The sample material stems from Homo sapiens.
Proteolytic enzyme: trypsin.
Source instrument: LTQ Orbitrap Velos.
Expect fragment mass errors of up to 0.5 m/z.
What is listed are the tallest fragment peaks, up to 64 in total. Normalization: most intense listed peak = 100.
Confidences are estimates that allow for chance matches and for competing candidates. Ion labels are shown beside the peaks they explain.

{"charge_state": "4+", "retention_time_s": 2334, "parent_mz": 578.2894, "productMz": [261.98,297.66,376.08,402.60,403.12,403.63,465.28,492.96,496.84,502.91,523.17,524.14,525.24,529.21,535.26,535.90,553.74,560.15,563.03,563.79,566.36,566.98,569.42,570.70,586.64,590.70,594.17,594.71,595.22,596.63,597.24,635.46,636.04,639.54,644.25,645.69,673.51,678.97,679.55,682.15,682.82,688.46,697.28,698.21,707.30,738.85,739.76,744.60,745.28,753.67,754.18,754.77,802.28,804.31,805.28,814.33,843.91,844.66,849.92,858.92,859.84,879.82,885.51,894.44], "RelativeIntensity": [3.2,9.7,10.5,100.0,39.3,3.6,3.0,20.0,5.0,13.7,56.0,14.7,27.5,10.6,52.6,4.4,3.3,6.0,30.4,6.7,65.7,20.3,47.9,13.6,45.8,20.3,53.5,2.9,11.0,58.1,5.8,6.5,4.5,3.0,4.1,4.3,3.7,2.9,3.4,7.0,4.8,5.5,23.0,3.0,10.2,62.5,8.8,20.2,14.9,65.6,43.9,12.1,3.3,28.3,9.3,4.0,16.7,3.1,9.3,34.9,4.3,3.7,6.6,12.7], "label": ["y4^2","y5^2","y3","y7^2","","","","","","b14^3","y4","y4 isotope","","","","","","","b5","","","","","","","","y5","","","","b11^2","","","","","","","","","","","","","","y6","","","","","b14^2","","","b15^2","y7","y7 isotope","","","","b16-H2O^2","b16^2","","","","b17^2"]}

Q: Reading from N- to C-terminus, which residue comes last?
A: Lysine, written K.

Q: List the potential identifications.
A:
1) KGETFSCM[Oxidation]VGHEALPLAFTQK, 98%

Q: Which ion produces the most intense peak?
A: The peak at m/z 402.60 is the ion y7^2, which here means the last 7 residues (PLAFTQK), charge 2+.

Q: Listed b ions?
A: b5, b11, b14, b15, b16 and b17.